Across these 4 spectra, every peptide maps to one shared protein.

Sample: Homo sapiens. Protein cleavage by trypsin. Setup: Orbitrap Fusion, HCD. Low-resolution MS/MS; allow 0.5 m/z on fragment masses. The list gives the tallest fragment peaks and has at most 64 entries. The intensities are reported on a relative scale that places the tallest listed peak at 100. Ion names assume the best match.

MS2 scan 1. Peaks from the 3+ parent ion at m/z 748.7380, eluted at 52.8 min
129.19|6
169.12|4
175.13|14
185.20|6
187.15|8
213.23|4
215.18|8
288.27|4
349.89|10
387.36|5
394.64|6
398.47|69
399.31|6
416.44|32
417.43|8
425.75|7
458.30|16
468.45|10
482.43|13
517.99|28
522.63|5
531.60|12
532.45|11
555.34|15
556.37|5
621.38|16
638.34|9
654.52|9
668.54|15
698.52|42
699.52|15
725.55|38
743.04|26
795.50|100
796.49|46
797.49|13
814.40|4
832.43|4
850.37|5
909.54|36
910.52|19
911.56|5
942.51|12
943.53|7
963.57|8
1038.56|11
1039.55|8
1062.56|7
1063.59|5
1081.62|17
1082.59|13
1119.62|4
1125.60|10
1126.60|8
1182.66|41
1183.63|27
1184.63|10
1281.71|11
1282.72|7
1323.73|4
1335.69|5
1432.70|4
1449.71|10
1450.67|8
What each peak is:
- 175.13: y1
- 288.27: y2
- 349.89: y6++
- 387.36: y3
- 398.47: y7++
- 425.75: b7++
- 458.30: b4
- 482.43: b8++
- 621.38: b5
- 668.54: b12++
- 698.52: y6
- 699.52: y6 13C
- 725.55: b13++
- 743.04: parent-H2O+++
- 795.50: y7
- 796.49: y7 13C
- 832.43: b7-H2O
- 850.37: b7
- 909.54: y8
- 910.52: y8 13C
- 942.51: y17-H2O++
- 963.57: b8
- 1038.56: y9
- 1039.55: y9 13C
- 1062.56: b9
- 1063.59: b9 13C
- 1119.62: b10
- 1125.60: y10
- 1126.60: y10 13C
- 1182.66: y11
- 1183.63: y11 13C
- 1281.71: y12
- 1282.72: y12 13C
- 1335.69: b12
- 1432.70: b13-NH3
- 1449.71: b13
- 1450.67: b13 13C
Best match: ARDDYKTLVGSENPPLTVIR
Certainty: 99%

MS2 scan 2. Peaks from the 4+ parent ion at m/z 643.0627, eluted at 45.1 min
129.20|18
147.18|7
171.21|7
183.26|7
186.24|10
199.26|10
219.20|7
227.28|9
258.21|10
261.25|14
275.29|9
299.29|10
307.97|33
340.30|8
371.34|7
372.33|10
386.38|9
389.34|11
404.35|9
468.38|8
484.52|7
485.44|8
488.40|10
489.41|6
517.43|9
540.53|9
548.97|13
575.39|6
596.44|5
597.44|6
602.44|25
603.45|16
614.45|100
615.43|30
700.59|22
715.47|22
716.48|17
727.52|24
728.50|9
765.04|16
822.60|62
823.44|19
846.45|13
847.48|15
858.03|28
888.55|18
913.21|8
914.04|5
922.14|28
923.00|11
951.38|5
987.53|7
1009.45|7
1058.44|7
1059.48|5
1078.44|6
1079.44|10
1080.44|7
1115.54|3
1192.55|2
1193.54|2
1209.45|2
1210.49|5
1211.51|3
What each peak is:
- 129.20: y1-H2O
- 147.18: y1
- 171.21: a2
- 199.26: b2
- 258.21: y2-NH3
- 275.29: y2
- 307.97: y5++
- 386.38: y3-H2O
- 404.35: y3
- 517.43: y4
- 548.97: b14+++
- 596.44: y5-H2O
- 597.44: y5-NH3
- 614.45: y5
- 615.43: y5 13C
- 700.59: b12++
- 727.52: y6
- 728.50: y6 13C
- 765.04: b13++
- 822.60: b14++
- 858.03: b15++
- 913.21: b16-H2O++
- 922.14: b16++
Best match: TPEEMKHSQSMIEDAQLPLEQK
Certainty: 99%

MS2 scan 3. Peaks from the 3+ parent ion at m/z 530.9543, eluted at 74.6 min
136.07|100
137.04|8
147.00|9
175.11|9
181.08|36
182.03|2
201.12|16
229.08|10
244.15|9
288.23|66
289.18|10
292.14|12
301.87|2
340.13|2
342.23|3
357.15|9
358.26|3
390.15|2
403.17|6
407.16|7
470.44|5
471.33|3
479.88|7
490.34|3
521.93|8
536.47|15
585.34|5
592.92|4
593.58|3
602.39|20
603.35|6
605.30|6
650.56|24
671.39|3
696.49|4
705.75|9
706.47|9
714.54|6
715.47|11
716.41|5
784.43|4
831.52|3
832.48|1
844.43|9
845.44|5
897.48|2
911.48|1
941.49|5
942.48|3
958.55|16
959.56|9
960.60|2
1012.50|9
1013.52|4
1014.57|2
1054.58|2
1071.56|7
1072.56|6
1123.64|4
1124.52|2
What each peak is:
- 136.07: Y immonium
- 175.11: y1
- 288.23: y2
- 292.14: b2
- 403.17: y3
- 407.16: b3
- 479.88: y8++
- 521.93: b9-H2O++
- 536.47: y9++
- 585.34: y5-NH3
- 592.92: y10++
- 602.39: y5
- 603.35: y5 13C
- 605.30: a5
- 650.56: y11++
- 714.54: y12++
- 715.47: y6
- 716.41: y6 13C
- 844.43: y7
- 845.44: y7 13C
- 941.49: y8-NH3
- 942.48: y8-NH3 13C
- 958.55: y8
- 959.56: y8 13C
- 1071.56: y9
Best match: YQDILNEIAKDIR
Certainty: 99%

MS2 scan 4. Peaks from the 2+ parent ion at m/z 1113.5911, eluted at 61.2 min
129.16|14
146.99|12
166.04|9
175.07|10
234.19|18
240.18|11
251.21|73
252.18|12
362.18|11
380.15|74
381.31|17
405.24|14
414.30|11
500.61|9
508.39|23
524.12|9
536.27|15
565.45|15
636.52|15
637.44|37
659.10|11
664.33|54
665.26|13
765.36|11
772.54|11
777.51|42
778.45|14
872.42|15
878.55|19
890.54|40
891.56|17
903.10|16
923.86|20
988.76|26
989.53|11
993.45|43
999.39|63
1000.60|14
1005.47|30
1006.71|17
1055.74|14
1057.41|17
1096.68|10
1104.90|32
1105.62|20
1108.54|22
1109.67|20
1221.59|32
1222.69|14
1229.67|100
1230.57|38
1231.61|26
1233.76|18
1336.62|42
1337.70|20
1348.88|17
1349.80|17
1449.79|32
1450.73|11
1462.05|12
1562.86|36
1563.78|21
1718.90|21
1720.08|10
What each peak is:
- 129.16: y1-H2O
- 146.99: y1
- 251.21: b2
- 362.18: b3-H2O
- 380.15: b3
- 381.31: b3 13C
- 405.24: y3-NH3
- 508.39: b4
- 536.27: y4
- 565.45: b5
- 637.44: y5
- 664.33: b6
- 665.26: b6 13C
- 765.36: y6
- 777.51: b7
- 778.45: b7 13C
- 872.42: b8-H2O
- 878.55: y7
- 890.54: b8
- 891.56: b8 13C
- 903.10: b16++
- 988.76: y17++
- 993.45: y8
- 1005.47: b9
- 1104.90: parent-H2O++
- 1108.54: y9
- 1221.59: y10
- 1222.69: y10 13C
- 1233.76: b11
- 1336.62: y11
- 1337.70: y11 13C
- 1449.79: y12
- 1450.73: y12 13C
- 1562.86: y13
- 1563.78: y13 13C
- 1718.90: y15
- 1720.08: y15 13C
Best match: LHEKGVLLDIDDLQTNQFK
Certainty: 99%

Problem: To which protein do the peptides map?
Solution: Ras GTPase-activating-like protein IQGAP2 (IQGAP2, Q13576).